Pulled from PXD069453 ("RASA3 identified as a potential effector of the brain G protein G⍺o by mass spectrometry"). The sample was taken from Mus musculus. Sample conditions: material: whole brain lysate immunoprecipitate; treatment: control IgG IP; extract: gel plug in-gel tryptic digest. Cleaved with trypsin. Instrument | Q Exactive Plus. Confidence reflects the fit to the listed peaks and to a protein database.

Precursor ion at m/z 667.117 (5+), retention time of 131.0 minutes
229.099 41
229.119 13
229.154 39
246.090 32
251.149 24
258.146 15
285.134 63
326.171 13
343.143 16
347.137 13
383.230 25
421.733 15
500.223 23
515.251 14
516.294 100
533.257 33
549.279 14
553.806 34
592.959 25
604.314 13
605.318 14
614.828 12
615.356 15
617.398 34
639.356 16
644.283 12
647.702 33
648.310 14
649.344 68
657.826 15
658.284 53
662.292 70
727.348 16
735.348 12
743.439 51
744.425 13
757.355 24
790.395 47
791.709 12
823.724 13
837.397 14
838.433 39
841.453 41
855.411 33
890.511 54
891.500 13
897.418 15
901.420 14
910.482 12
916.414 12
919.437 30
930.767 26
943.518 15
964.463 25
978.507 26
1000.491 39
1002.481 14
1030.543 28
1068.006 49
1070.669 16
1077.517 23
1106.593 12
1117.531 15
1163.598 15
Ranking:
* VPMNTVDFGHVTEEWRDLQSAEKEEQEK, probability 0.90
Modified residues: none
Chemical formula: C143H219N39O51S
Monoisotopic mass: 3330.5463 Da
Cleavages seen: 9 of 27
From protein: Synaptotagmin-1 (Syt1, P46096)
Protein positions: 245-272
Measured neutral mass: 3330.549 Da
Peaks accounted for:
229.099 41 ?
229.119 13 ?
229.154 39 ?
246.090 32 ?
251.149 24 ?
258.146 15 y2-H2O
285.134 63 ?
326.171 13 ?
343.143 16 internal PMN
347.137 13 internal MNT
383.230 25 ?
421.733 15 ?
500.223 23 ?
515.251 14 y4-H2O
516.294 100 ?
533.257 33 y4
549.279 14 ?
553.806 34 ?
592.959 25 ?
604.314 13 ?
605.318 14 ?
614.828 12 ?
615.356 15 ?
617.398 34 ?
639.356 16 ?
644.283 12 y5-H2O
647.702 33 ?
648.310 14 ?
649.344 68 ?
657.826 15 ?
658.284 53 internal PMNTVD
662.292 70 y5
727.348 16 ?
735.348 12 ?
743.439 51 ?
744.425 13 ?
757.355 24 b7
790.395 47 y6
791.709 12 ?
823.724 13 ?
837.397 14 ?
838.433 39 ?
841.453 41 ?
855.411 33 ?
890.511 54 ?
891.500 13 ?
897.418 15 y22³⁺
901.420 14 y7-H2O
910.482 12 ?
916.414 12 ?
919.437 30 y7
930.767 26 ?
943.518 15 ?
964.463 25 ?
978.507 26 ?
1000.491 39 ?
1002.481 14 ?
1030.543 28 ?
1068.006 49 y17²⁺
1070.669 16 ?
1077.517 23 y9
1106.593 12 ?
1117.531 15 y18²⁺
1163.598 15 ?